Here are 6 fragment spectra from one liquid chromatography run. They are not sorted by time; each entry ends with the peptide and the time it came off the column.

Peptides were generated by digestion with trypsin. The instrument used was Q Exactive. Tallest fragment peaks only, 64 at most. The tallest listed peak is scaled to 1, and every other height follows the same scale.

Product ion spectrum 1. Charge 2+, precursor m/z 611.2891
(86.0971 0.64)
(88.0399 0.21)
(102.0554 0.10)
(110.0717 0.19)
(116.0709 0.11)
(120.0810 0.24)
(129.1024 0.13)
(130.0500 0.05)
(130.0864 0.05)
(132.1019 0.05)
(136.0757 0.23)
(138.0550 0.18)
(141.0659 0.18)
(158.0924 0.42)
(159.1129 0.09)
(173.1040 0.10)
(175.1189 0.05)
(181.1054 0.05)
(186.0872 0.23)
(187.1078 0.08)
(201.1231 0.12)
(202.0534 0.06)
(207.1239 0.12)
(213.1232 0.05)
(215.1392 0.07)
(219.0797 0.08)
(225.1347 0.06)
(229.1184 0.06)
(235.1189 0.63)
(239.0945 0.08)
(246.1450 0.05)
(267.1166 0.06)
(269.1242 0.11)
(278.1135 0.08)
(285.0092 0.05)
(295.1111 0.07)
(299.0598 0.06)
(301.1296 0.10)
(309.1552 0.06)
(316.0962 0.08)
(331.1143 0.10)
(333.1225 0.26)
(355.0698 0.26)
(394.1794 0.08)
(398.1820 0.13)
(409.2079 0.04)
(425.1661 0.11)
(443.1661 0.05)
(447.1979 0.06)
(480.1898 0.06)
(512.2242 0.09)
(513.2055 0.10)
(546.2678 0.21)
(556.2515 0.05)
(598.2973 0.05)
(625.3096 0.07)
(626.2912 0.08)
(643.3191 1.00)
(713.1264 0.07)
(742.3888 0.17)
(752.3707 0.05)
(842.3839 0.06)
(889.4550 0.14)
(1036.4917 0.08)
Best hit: NAM[Oxidation]FVPHYNL (99%)
Assignments: 86.0971 -> Imm-L/I, 110.0717 -> Imm-H, 120.0810 -> Imm-F, 132.1019 -> y1, 136.0757 -> Imm-Y, 158.0924 -> a2, 186.0872 -> b2, 207.1239 -> int. PH-CO, 219.0797 -> int. AM[Oxidation], 229.1184 -> y2-NH3, 235.1189 -> int. PH, 246.1450 -> y2, 267.1166 -> int. M[Oxidation]F-CO, 269.1242 -> b3-CH4SO, 278.1135 -> int. YN, 295.1111 -> int. M[Oxidation]F, 301.1296 -> int. HY, 316.0962 -> b3-NH3, 333.1225 -> b3, 394.1794 -> int. M[Oxidation]FV, 398.1820 -> b7-H2O++, 409.2079 -> y3, 480.1898 -> b4, 512.2242 -> int. PHYN, 546.2678 -> y4, 626.2912 -> y5-NH3, 643.3191 -> y5, 742.3888 -> y6, 889.4550 -> y7, 1036.4917 -> y8
Elution time: 72.8 minutes

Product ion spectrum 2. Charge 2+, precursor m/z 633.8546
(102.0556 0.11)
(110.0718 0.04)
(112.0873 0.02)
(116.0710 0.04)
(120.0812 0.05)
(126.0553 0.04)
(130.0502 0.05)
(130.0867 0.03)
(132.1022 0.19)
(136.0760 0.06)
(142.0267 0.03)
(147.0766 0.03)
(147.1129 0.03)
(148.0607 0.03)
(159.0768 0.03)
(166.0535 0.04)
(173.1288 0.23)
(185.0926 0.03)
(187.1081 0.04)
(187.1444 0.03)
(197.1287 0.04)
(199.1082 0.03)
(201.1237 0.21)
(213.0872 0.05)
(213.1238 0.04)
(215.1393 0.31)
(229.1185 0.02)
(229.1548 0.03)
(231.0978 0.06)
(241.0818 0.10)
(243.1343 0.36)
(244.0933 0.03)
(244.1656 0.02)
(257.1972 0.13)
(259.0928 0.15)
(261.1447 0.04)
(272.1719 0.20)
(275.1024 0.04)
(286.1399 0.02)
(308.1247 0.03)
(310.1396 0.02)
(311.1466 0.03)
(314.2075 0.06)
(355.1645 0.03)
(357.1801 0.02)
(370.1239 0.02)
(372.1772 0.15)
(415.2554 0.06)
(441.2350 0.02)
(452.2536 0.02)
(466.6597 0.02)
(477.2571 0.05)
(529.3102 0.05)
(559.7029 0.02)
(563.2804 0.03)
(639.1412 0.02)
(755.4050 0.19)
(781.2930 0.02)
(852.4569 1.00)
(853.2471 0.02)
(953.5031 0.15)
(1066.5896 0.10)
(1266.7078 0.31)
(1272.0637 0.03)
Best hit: SIITPPEKEPR (99%)
Assignments: 102.0556 -> Imm-E, 112.0873 -> Imm-R-NH3, 173.1288 -> a2, 187.1444 -> int. IT-CO, 197.1287 -> int. IT-H2O, 199.1082 -> int. TP, 201.1237 -> b2, 215.1393 -> int. IT, 272.1719 -> y2, 314.2075 -> b3, 415.2554 -> b4, 452.2536 -> int. PPEK, 477.2571 -> y8++, 529.3102 -> y4, 755.4050 -> y6, 852.4569 -> y7, 953.5031 -> y8, 1066.5896 -> y9, 1266.7078 -> prec
Elution time: 44.7 minutes

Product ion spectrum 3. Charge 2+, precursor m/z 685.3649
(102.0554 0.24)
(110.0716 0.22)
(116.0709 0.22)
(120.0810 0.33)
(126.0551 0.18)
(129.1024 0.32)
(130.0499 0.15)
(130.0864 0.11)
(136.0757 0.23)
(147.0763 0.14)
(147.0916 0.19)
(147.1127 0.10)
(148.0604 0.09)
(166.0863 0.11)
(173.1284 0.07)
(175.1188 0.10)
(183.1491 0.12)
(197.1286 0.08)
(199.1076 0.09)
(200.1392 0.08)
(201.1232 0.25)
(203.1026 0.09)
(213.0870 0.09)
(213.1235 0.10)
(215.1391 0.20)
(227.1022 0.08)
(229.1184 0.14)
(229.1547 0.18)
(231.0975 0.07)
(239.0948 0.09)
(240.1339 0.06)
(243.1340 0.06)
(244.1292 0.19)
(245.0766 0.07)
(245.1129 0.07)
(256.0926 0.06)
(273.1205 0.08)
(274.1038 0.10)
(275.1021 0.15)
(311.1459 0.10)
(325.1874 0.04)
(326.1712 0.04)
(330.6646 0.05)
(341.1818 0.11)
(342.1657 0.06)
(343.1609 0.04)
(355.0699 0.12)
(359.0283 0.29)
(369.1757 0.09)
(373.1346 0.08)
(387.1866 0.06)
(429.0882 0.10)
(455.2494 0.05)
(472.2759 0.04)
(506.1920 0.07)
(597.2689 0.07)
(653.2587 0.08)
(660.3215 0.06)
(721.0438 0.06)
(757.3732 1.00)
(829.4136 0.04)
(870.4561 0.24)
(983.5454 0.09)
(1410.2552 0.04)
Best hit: EGSLLLPHFNSR (99%)
Assignments: 102.0554 -> a1, 110.0716 -> Imm-H, 120.0810 -> Imm-F, 175.1188 -> y1, 256.0926 -> b3-H2O, 274.1038 -> b3, 369.1757 -> b4-H2O, 387.1866 -> b4, 660.3215 -> y5, 757.3732 -> y6, 870.4561 -> y7, 983.5454 -> y8
Elution time: 72.9 minutes

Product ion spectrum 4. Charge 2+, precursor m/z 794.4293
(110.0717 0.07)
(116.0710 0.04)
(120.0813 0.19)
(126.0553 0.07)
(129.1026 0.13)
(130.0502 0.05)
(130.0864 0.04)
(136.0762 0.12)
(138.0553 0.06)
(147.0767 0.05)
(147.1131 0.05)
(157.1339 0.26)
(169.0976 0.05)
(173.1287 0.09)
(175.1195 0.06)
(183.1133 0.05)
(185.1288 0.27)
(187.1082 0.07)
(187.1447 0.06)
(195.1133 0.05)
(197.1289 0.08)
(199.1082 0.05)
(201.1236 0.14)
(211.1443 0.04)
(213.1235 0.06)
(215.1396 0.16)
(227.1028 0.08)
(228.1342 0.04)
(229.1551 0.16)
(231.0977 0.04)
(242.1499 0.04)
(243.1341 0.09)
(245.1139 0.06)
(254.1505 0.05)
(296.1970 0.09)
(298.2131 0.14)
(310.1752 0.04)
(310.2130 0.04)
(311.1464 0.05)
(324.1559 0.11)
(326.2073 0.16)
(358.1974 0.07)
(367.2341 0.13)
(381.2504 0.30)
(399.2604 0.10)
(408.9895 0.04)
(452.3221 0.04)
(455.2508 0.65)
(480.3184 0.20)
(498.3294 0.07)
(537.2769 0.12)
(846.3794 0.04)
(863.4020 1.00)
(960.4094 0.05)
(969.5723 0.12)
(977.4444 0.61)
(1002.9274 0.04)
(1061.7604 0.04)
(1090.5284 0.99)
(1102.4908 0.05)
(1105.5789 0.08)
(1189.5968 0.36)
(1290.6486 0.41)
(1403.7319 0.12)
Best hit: AILTVLNPNDRNTF (99%)
Assignments: 120.0813 -> Imm-F, 157.1339 -> a2, 173.1287 -> int. TV-CO, 183.1133 -> int. TV-H2O, 185.1288 -> b2, 187.1447 -> int. LT-CO, 197.1289 -> int. LT-H2O, 201.1236 -> int. TV, 215.1396 -> int. LT, 228.1342 -> int. LN, 298.2131 -> b3, 381.2504 -> b4-H2O, 399.2604 -> b4, 480.3184 -> b5-H2O, 498.3294 -> b5, 537.2769 -> y4, 846.3794 -> y7-NH3, 863.4020 -> y7, 960.4094 -> y8-NH3, 977.4444 -> y8, 1090.5284 -> y9, 1189.5968 -> y10, 1290.6486 -> y11, 1403.7319 -> y12
Elution time: 90.0 minutes

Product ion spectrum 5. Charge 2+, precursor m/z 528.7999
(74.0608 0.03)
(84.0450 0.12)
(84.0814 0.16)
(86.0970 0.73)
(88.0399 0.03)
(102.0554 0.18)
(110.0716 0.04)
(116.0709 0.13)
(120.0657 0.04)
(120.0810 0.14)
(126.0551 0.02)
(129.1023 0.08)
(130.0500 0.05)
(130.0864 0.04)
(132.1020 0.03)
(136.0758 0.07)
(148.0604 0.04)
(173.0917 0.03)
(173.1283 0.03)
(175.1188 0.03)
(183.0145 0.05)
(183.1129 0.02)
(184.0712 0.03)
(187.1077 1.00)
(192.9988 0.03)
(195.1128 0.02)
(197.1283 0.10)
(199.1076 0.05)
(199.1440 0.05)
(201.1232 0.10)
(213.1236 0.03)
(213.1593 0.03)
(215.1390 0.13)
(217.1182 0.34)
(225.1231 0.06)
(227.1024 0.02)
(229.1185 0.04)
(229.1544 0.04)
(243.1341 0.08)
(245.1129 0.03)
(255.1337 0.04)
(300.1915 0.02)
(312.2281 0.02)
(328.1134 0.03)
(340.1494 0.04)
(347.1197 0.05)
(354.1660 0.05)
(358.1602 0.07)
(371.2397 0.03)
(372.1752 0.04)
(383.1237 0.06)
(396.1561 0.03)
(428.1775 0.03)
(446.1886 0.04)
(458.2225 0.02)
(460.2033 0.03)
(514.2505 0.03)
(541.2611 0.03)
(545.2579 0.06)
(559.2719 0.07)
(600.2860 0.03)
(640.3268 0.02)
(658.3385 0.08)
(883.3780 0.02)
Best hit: LSSGDVVVIPA (99%)
Assignments: 86.0970 -> Imm-L/I, 88.0399 -> Imm-D, 173.1283 -> a2, 183.1129 -> b2-H2O, 187.1077 -> y2, 199.1440 -> int. VV, 201.1232 -> b2, 213.1593 -> int. VI, 300.1915 -> y3, 312.2281 -> int. VVI, 347.1197 -> int. SSGD, 460.2033 -> b5, 541.2611 -> b6-H2O, 559.2719 -> b6, 640.3268 -> b7-H2O, 658.3385 -> b7
Elution time: 84.0 minutes

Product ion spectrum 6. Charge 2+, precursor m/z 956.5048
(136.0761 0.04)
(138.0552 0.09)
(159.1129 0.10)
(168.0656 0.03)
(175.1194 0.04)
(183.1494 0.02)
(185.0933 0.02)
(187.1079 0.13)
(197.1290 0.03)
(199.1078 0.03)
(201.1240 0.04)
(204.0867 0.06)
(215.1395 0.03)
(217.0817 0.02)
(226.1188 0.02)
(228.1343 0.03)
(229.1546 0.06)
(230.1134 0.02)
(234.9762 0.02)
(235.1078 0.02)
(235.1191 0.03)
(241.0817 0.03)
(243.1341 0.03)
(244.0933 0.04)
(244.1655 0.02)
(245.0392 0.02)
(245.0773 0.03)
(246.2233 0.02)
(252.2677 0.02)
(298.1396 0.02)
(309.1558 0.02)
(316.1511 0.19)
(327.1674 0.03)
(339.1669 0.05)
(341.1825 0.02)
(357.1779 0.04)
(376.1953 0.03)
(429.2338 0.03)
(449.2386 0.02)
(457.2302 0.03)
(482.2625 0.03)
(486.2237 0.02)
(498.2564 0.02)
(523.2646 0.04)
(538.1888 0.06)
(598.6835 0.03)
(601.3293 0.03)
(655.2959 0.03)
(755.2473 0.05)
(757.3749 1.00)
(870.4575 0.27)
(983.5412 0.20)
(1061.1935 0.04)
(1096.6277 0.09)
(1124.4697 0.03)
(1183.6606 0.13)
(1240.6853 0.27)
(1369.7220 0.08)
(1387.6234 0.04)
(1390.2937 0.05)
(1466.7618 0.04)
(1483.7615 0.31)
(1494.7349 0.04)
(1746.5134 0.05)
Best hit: SVEINEGSLLLPHFNSR (90%)
Assignments: 159.1129 -> a2, 175.1194 -> y1, 187.1079 -> b2, 201.1240 -> int. SL, 215.1395 -> int. EI-CO, 228.1343 -> int. IN, 235.1191 -> int. PH, 243.1341 -> int. EI, 244.0933 -> int. NE, 298.1396 -> b3-H2O, 316.1511 -> b3, 339.1669 -> int. EIN-H2O, 357.1779 -> int. EIN, 376.1953 -> y3, 429.2338 -> b4, 486.2237 -> int. EINE, 523.2646 -> y4, 655.2959 -> b6-NH3, 757.3749 -> y6, 870.4575 -> y7, 983.5412 -> y8, 1096.6277 -> y9, 1183.6606 -> y10, 1240.6853 -> y11, 1369.7220 -> y12, 1483.7615 -> y13
Elution time: 90.6 minutes